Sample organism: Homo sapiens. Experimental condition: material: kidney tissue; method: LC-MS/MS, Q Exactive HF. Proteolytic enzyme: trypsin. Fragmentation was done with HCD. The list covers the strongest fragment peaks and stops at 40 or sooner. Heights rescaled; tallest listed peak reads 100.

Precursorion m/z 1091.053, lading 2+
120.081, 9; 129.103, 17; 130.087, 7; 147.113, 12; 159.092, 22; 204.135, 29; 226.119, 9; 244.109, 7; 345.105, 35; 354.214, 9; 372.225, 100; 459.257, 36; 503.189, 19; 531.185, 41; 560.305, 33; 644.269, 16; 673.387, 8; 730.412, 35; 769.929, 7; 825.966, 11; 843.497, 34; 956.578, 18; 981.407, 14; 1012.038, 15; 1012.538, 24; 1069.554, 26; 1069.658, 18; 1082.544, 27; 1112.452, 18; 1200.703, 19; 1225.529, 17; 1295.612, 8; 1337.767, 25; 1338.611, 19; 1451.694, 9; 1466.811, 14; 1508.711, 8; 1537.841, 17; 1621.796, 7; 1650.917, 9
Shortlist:
1) (+43.01)-DEGWLAEHMLILGITSPAGK - 99%
Modified residues: carbamylation on the N-terminus
Calculated mass: 2180.0936 Da
Measured neutral mass: 2180.091 Da
Stretches of unproven order: E2-G3, P17-A18
What each peak is:
147.113	y1
204.135	y2
372.225	y4
459.257	y5
560.305	y6
673.387	y7
730.412	y8
843.497	y9
956.578	y10
1069.658	y11
1200.703	y12
1337.767	y13
1466.811	y14
1537.841	y15
1650.917	y16
825.966	y16^2+
1012.038	y19^2+
345.105	b3
531.185	b4
644.269	b5
981.407	b8
1112.452	b9
1225.529	b10
1338.611	b11
1451.694	b12
1508.711	b13
1621.796	b14
129.103	y1-H2O
130.087	y1-NH3
354.214	y4-H2O
503.189	a4
1082.544	precursor-NH3^2+
226.119	PAG internal
244.109	GW internal
159.092	imm. W
1012.538	y19^2+ isotope